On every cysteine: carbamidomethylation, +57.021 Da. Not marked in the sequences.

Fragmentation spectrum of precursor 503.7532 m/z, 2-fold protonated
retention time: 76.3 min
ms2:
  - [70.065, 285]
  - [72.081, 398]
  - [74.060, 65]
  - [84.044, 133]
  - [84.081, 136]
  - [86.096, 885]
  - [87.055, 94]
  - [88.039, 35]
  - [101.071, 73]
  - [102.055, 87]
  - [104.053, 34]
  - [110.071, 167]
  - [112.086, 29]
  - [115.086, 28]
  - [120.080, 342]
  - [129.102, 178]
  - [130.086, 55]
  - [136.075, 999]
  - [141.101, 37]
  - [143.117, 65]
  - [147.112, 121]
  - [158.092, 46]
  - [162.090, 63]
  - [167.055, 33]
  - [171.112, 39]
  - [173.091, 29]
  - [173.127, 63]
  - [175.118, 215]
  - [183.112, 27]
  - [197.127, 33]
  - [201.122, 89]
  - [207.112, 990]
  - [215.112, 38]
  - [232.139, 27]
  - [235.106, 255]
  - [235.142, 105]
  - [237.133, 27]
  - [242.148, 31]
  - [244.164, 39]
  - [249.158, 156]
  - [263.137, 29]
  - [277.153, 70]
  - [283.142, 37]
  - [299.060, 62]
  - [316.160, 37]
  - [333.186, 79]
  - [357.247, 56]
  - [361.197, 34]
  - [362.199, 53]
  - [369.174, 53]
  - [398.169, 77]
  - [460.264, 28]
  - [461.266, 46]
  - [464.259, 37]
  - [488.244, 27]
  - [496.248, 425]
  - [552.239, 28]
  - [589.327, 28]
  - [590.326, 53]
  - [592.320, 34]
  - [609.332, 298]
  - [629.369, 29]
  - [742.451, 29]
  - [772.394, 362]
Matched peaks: imm. T 74.06, imm. L/I 86.10, imm. R-NH3 112.09, imm. F 120.08, imm. Y 136.08, y1-NH3 158.09, y1 175.12, a2 207.11, y2-NH3 215.11, y2 232.14, b2 235.11, int YL-CO 249.16, int YL 277.15, y3-NH3 316.16, y3 333.19, b3 398.17, y4 496.25, y5 609.33, y6 772.39
Suggested sequence: SFYLYTGR (0.99)
Modifications: none | Molecular formula: C48H67N11O13 | Intensity explained: 63% | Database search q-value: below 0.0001 | Source protein: Tryptophan--tRNA ligase, cytoplasmic (WARS1, A0A671TUY3) | Taxon: Sparus aurata | Measured neutral mass: 1005.492 Da

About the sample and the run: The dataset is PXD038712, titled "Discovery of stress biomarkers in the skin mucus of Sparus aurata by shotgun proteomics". Sample source (organism): Sparus aurata. Experimental condition: material: skin mucus; treatment: hypoxia. The protease used was trypsin. Instrument | Q Exactive.